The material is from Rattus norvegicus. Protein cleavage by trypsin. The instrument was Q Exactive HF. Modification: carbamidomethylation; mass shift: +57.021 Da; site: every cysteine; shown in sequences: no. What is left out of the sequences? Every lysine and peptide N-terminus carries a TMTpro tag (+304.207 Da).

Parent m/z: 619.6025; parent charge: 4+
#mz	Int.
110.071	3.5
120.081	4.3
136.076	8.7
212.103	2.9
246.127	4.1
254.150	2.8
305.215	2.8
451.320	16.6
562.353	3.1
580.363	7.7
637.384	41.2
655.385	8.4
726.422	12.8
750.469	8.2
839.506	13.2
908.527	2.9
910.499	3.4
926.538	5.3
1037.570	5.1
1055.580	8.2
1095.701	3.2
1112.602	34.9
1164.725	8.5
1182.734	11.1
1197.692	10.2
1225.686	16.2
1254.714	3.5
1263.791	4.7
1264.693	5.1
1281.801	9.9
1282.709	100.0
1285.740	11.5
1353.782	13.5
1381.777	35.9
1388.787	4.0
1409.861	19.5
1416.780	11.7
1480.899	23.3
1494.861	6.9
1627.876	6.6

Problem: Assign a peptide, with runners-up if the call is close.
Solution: VNHALSEGLGVIACIGEK
Confidence: 99%

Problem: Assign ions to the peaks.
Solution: {"y(1)": 451.32, "y(2)": 580.36, "y(3)": 637.38, "y(4)": 750.47, "y(5)": 910.50, "b(3)": 655.39, "b(4)": 726.42, "b(5)": 839.51, "b(6)": 926.54, "b(7)": 1055.58, "b(8)": 1112.60, "b(9)": 1225.69, "b(10)": 1282.71, "b(11)": 1381.78, "b(12)": 1494.86, "y(2)-H2O": 562.35, "b(6)-H2O": 908.53, "b(7)-H2O": 1037.57, "b(10)-H2O": 1264.69, "a(9)": 1197.69, "a(10)": 1254.71, "a(11)": 1353.78, "imm H": 110.07, "intact tag": 305.22}

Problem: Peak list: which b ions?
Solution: b3, b4, b5, b6, b7, b8, b9, b10, b11 and b12.

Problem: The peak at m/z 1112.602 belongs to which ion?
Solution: m/z: 1112.602 | Ion: b(8) | Description: the first 8 residues (VNHALSEG), charge 1+

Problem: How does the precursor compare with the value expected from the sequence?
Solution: The deviation from the calculated m/z of 619.6026 is -0.1 ppm.